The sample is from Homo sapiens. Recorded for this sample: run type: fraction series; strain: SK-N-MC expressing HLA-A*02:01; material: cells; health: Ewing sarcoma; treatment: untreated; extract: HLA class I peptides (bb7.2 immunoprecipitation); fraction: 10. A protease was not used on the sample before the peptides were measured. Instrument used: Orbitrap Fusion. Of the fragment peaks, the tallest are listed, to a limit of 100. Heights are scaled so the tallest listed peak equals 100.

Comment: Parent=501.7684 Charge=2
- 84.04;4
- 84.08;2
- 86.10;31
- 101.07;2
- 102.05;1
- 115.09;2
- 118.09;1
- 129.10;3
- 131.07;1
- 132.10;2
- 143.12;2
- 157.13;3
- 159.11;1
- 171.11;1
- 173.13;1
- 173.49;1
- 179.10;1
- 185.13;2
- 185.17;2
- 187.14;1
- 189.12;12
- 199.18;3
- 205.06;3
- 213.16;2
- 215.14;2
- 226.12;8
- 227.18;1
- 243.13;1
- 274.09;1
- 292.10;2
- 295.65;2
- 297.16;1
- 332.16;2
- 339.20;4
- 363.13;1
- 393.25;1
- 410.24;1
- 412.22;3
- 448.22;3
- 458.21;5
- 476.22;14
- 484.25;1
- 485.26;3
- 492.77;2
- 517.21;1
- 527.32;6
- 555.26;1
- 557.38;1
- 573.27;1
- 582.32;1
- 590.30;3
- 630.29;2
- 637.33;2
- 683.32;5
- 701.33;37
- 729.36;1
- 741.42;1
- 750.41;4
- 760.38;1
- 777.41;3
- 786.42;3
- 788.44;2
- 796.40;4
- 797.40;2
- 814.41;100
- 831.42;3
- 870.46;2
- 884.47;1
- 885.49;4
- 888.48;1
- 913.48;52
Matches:
1) ALM(+15.99)GSPQLVA - 99%
Modified residues: oxidation on M3; Theoretical neutral mass: 1001.5216 Da; Intensity explained: 83%; Bond coverage: 7 of 9; Protein match: Junction plakoglobin (JUP, P14923); Protein's organism: Homo sapiens; Measured neutral mass: 1001.522 Da
Peaks accounted for:
84.04 → Imm-Q-17
86.10 → Imm-L/I
101.07 → Imm-Q
157.13 → a2
171.11 → y2-18
185.13 → b2
185.17 → int(LV-28)
189.12 → y2
205.06 → int(M(+15.99)G)
213.16 → int(LV)
226.12 → int(PQ)
274.09 → int(M(+15.99)GS-18)
292.10 → int(M(+15.99)GS)
332.16 → b3
339.20 → int(PQL)
412.22 → b5-64
448.22 → a5
458.21 → b5-18
476.22 → b5
492.77 → precursor-18^2
527.32 → y5
555.26 → b6-18
573.27 → b6
637.33 → b7-64
683.32 → b7-18
701.33 → b7
750.41 → b8-64
786.42 → a8
796.40 → b8-18
814.41 → b8
885.49 → a9
913.48 → b9